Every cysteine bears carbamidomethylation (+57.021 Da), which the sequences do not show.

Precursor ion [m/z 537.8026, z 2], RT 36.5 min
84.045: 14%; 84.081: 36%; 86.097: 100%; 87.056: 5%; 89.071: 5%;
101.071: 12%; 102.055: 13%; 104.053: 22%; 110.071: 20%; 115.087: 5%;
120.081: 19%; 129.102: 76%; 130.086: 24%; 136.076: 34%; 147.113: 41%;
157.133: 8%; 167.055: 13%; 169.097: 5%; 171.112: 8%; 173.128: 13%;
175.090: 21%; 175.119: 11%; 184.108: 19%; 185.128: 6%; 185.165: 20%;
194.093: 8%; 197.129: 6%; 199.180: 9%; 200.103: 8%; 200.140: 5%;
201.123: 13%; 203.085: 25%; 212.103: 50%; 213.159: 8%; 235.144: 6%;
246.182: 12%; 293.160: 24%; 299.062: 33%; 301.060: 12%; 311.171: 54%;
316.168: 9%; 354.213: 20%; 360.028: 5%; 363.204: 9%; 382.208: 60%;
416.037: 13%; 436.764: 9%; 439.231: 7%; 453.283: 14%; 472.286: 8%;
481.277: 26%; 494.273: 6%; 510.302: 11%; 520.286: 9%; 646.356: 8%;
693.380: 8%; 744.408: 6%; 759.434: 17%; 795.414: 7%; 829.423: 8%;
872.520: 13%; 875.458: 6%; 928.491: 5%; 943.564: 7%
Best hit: MALLDREVK [99%]
Modified residues: none; Elemental formula: C46H83N13O14S; Precursor error: +0.3 ppm; Share of listed intensity explained: 42%; Bond coverage: 6 of 8; Observed mass: 1073.591 Da; Order not shown by the fragments: D5-E7
Fragment assignments:
84.045: 14% <Imm-E-18>; 84.081: 36% <Imm-K-17>; 86.097: 100% <Imm-L/I>; 87.056: 5% <none>; 89.071: 5% <none>;
101.071: 12% <none>; 102.055: 13% <Imm-E>; 104.053: 22% <Imm-M>; 110.071: 20% <none>; 115.087: 5% <none>;
120.081: 19% <none>; 129.102: 76% <y1-18>; 130.086: 24% <y1-17>; 136.076: 34% <none>; 147.113: 41% <y1>;
157.133: 8% <none>; 167.055: 13% <none>; 169.097: 5% <none>; 171.112: 8% <none>; 173.128: 13% <none>;
175.090: 21% <a2>; 175.119: 11% <none>; 184.108: 19% <none>; 185.128: 6% <none>; 185.165: 20% <none>;
194.093: 8% <none>; 197.129: 6% <none>; 199.180: 9% <none>; 200.103: 8% <none>; 200.140: 5% <none>;
201.123: 13% <none>; 203.085: 25% <b2>; 212.103: 50% <none>; 213.159: 8% <none>; 235.144: 6% <none>;
246.182: 12% <y2>; 293.160: 24% <none>; 299.062: 33% <none>; 301.060: 12% <none>; 311.171: 54% <none>;
316.168: 9% <b3>; 354.213: 20% <none>; 360.028: 5% <none>; 363.204: 9% <none>; 382.208: 60% <none>;
416.037: 13% <none>; 436.764: 9% <y7(2+)>; 439.231: 7% <none>; 453.283: 14% <none>; 472.286: 8% <y8(2+)>;
481.277: 26% <none>; 494.273: 6% <none>; 510.302: 11% <none>; 520.286: 9% <none>; 646.356: 8% <y5>;
693.380: 8% <none>; 744.408: 6% <none>; 759.434: 17% <y6>; 795.414: 7% <none>; 829.423: 8% <b7>;
872.520: 13% <y7>; 875.458: 6% <none>; 928.491: 5% <b8>; 943.564: 7% <y8>

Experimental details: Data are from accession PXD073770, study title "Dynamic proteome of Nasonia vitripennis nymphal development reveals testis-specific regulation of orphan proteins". The sample is from Nasonia vitripennis. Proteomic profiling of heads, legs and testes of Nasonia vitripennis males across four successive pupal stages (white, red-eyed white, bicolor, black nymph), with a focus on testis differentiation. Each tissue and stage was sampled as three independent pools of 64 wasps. Proteins were subjected to digestion with trypsin. MS/MS acquired on Q Exactive HF.